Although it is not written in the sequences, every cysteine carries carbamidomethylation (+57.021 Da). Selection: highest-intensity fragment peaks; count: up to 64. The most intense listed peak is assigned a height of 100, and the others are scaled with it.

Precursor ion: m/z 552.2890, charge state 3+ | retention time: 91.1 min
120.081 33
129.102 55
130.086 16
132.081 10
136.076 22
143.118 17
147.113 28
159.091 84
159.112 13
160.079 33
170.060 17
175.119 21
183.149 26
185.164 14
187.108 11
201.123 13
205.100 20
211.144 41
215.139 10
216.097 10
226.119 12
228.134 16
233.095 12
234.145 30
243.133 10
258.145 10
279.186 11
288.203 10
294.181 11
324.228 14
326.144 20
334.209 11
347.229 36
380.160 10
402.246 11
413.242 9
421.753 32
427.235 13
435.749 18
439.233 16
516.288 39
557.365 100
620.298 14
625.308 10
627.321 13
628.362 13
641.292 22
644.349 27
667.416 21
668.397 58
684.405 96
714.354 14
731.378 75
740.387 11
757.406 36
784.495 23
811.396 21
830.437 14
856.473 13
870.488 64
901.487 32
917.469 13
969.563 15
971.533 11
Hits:
#1 DKFSYIGLSQNNLR (99%)
Molecular formula: C73H115N21O23
Monoisotopic mass: 1653.8475 Da
Precursor mass error: -1.4 ppm
Backbone bonds with an ion: 9 of 13
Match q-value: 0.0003
Measured neutral mass: 1653.845 Da
Order not shown by the fragments: D1-Y5
Assignments:
- y1, 175.12
- y2, 288.20
- y3, 402.25
- y4, 516.29
- y5, 644.35
- y6, 731.38
- y8, 901.49
- b5, 641.29
- b7, 811.40
- y6-NH3, 714.35
- b2-H2O, 226.12
- internal GLS, 258.15
- imm(F), 120.08
- imm(Y), 136.08

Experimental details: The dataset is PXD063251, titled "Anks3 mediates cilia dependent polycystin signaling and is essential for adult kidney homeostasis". The sample derives from Mus musculus. Digested with trypsin. Instrument | Q Exactive Plus.